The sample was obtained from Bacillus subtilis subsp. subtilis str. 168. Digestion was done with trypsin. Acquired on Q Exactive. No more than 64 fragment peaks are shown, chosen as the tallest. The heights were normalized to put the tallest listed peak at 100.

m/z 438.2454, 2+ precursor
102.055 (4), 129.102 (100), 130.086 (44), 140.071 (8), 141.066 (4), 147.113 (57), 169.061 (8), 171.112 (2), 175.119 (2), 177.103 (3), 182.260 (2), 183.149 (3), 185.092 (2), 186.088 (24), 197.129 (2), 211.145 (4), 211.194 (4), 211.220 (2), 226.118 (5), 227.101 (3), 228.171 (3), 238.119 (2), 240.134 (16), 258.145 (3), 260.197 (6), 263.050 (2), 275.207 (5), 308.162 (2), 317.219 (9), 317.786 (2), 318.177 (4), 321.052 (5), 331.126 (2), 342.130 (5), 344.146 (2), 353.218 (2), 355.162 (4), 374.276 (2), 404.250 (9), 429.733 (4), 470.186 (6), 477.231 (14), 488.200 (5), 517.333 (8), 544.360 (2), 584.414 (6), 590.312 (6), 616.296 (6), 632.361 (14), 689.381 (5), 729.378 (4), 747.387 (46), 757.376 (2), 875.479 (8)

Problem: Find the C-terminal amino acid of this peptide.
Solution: Lysine (K)

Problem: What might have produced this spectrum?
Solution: KDDLSGIK (99%)

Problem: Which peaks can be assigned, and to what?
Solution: 129.10 [y1-H2O]; 130.09 [y1-NH3]; 147.11 [y1]; 171.11 [int(GI)]; 226.12 [b2-H2O]; 227.10 [b2-NH3]; 240.13 [int(LSG-H2O)]; 258.15 [int(LSG)]; 260.20 [y2]; 317.22 [y3]; 342.13 [b3-NH3]; 344.15 [int(DDL)]; 404.25 [y4]; 429.73 [p-NH3++]; 517.33 [y5]; 616.30 [b6]; 632.36 [y6]; 729.38 [b7]; 747.39 [y7]; 875.48 [p]